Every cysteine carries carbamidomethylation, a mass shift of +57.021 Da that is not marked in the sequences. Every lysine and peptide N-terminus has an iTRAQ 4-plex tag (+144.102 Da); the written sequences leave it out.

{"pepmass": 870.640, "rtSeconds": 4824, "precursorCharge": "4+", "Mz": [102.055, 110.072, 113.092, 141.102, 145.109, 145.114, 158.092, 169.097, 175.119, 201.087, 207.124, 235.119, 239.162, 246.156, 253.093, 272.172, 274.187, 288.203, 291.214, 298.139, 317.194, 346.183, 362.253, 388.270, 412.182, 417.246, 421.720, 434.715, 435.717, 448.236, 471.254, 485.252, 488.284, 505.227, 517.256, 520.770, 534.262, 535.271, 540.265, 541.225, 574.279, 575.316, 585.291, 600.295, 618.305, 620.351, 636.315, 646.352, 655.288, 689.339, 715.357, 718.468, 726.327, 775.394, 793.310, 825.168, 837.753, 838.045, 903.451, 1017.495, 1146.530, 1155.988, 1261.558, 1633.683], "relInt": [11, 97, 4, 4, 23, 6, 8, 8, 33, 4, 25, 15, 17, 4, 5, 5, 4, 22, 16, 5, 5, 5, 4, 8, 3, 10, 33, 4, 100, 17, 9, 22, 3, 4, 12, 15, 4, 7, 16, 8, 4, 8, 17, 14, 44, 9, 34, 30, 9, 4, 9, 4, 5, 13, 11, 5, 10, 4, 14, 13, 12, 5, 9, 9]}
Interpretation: TAMSTPHVAEPAENEHDEQDENGAEASAELR, 99%
Matched intensity: 77%
Protein match: Moesin (Msn, P26041)
Measured neutral mass: 3478.531 Da
Order not fixed by the main ion series: P6-H7, P11-H16, D17-Q19, G23-A24
What each peak is: 102.055 (immonium E); 110.072 (immonium H); 141.102 (internal PA-CO); 145.109 (intact tag); 158.092 (y1-NH3); 169.097 (internal PA); 175.119 (y1); 201.087 (internal AE); 207.124 (internal PH-CO); 235.119 (internal PH); 246.156 (b1); 253.093 (internal HD); 288.203 (y2); 298.139 (internal AEP); 317.194 (b2); 412.182 (internal PAEN); 417.246 (y3); 435.717 (b7^2); 448.236 (b3); 471.254 (y4-NH3); 485.252 (b8^2); 488.284 (y4); 517.256 (b4-H2O); 520.770 (b9^2); 535.271 (b4); 541.225 (internal PAENE); 575.316 (y5); 585.291 (b10^2); 618.305 (b5-H2O); 636.315 (b5); 646.352 (y6); 715.357 (b6-H2O); 775.394 (y7); 903.451 (y9); 1017.495 (y10); 1146.530 (y11); 1155.988 (y21^2); 1261.558 (y12); 1633.683 (y15)

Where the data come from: Species sampled: Mus musculus. Recorded for this sample: material: primary astrocytes; extract: singly phosphorylated peptides; fraction: 2. The proteins underwent trypsin digestion. Note that the instrument was Q Exactive.